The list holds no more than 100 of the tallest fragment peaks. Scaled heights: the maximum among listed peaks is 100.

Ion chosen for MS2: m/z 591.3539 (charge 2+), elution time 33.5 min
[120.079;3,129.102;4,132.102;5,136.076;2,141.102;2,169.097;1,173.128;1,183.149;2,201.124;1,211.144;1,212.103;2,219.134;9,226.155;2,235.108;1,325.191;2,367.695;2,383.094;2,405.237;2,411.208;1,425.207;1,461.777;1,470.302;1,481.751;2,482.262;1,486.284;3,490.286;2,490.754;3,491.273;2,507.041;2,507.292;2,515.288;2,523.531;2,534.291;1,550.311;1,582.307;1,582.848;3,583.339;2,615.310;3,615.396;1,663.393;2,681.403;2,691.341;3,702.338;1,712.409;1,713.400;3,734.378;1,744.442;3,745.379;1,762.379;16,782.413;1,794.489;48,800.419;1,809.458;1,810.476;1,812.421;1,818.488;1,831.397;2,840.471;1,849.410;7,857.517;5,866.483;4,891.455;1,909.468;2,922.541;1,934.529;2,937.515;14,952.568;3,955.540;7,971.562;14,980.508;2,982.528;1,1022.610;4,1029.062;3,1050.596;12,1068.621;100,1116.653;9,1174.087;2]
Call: IPNLERAKGAL (prob. 99%)
PTMs: none | Elemental formula: C52H92N16O15 | Calculated mass: 1180.6928 Da | Explained intensity: 45% | Bond coverage: 8 of 10 | Source protein: Lysine-specific demethylase 4A (KDM4A, O75164) | Position in protein: 886-896 | Observed mass: 1180.693 Da
Fragment ions: y1 132.102, a2 183.149, b2 211.144, PN internal 212.103, b3 325.191, b8 2+ 461.777, y9 2+ 486.284, b9 2+ 490.286, p-NH3 2+ 582.848, y6 615.396, y7 744.442, y8 857.517, b8 922.541, y9 971.562, a10 1022.610, b10 1050.596, y10 1068.621

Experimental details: Derived from Homo sapiens. Sample details: strain: C1R.B*07:02; material: B-lymphoblastoid cells; genotype: transfected with HLA-B*07:02; treatment: uninfected; extract: HLA class I peptides immunopurified with W6/32 antibody; fraction: pool 6. A protease was not used on the sample before the peptides were measured. The mass spectrometer was Q Exactive.